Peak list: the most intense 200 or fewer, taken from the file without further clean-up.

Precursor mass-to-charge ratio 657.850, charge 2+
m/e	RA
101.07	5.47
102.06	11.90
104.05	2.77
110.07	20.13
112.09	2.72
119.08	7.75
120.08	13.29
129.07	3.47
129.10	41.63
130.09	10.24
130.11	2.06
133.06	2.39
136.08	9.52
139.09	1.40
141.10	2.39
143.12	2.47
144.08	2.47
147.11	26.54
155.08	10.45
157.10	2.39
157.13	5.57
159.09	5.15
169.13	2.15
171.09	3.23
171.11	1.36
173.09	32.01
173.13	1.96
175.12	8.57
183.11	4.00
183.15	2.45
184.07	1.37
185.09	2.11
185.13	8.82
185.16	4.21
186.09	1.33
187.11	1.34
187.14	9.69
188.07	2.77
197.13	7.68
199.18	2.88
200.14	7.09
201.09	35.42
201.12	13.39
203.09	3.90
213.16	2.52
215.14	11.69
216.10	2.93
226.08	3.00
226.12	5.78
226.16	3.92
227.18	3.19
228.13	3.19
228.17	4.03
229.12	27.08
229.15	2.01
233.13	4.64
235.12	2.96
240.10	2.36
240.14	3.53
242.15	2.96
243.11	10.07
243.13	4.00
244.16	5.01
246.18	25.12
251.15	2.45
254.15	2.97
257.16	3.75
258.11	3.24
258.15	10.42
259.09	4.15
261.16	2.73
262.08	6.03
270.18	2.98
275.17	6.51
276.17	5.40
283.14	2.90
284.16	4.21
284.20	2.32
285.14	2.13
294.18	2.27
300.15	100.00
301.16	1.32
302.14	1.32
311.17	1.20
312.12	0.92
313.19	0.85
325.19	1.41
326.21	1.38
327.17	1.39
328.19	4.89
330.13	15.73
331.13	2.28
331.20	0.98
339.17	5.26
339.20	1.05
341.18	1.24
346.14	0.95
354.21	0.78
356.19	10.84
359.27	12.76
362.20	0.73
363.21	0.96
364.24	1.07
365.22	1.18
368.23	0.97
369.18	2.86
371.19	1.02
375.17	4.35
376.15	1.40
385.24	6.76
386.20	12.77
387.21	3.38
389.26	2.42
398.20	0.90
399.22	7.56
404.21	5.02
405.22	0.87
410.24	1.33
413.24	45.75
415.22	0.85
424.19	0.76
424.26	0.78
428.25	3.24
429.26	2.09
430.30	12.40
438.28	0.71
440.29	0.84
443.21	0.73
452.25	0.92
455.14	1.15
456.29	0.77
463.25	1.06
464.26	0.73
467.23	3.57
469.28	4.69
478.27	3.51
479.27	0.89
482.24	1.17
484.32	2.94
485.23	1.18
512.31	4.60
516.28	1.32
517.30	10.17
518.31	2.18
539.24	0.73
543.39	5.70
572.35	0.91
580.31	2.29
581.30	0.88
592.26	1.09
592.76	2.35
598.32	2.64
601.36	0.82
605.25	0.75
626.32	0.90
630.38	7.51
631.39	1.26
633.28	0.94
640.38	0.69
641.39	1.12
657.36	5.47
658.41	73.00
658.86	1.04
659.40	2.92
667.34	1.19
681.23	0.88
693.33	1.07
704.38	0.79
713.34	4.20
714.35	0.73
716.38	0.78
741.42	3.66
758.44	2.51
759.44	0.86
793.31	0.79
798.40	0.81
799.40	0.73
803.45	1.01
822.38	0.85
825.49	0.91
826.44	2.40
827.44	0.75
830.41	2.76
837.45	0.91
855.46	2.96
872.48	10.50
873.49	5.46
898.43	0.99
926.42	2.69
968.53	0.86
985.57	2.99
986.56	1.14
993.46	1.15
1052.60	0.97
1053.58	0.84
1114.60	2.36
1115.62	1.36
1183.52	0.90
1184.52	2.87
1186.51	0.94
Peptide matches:
#1 AEEINQLLEQK | 99%
Chemical formula: C56H95N15O21; Explained intensity: 28%; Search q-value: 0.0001; Protein match: NADPH--cytochrome P450 reductase (cprA, Q7SEI4); Position in protein: 628-638
Fragment annotation:
* 101.07 = imm(Q)
* 102.06 = imm(E)
* 129.10 = y1-H2O
* 130.09 = y1-NH3
* 130.11 = y1-H2O isotope
* 147.11 = y1
* 173.09 = a2
* 201.09 = b2
* 257.16 = y2-H2O
* 258.15 = y2-NH3
* 275.17 = y2
* 302.14 = a3
* 312.12 = b3-H2O
* 330.13 = b3
* 331.13 = b3 isotope
* 356.19 = internal-INQ
* 371.19 = internal-LEQ
* 386.20 = y3-H2O
* 387.21 = y3-H2O isotope
* 404.21 = y3
* 405.22 = y3 isotope
* 415.22 = a4
* 443.21 = b4
* 469.28 = internal-INQL
* 517.30 = y4
* 539.24 = b5-H2O
* 630.38 = y5
* 631.39 = y5 isotope
* 741.42 = y6-NH3
* 758.44 = y6
* 759.44 = y6 isotope
* 798.40 = b7
* 799.40 = b7 isotope
* 855.46 = y7-NH3
* 872.48 = y7
* 873.49 = y7 isotope
* 985.57 = y8
* 986.56 = y8 isotope
* 1114.60 = y9

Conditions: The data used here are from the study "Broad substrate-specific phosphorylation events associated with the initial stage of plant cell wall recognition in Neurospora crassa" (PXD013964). Derived from Neurospora crassa. Proteins were subjected to digestion with trypsin. Instrument: Q Exactive.